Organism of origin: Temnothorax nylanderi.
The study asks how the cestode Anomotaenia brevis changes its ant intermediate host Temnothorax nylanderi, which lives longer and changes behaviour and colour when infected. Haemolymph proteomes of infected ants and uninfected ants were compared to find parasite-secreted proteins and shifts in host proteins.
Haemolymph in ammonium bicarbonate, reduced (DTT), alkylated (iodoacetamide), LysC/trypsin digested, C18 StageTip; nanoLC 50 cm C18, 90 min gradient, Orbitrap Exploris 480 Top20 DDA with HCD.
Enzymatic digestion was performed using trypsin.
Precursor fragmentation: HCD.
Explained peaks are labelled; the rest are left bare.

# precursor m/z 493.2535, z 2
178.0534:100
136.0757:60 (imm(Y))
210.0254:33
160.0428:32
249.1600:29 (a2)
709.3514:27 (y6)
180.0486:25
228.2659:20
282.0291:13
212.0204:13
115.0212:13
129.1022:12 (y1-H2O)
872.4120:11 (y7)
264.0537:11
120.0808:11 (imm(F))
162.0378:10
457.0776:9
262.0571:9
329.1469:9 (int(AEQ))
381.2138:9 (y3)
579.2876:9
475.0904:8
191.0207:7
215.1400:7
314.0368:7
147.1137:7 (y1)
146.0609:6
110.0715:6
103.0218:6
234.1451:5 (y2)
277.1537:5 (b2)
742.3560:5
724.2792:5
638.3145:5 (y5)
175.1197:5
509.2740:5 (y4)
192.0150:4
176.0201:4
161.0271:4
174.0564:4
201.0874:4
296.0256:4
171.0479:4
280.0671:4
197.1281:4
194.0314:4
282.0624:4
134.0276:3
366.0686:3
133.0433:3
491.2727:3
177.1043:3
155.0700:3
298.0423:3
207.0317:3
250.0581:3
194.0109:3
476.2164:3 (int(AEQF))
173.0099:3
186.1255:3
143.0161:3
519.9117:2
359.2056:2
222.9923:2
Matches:
  LYAEQFSK | 99%
Chemical formula: C46H68N10O14
Error: +0.8 ppm
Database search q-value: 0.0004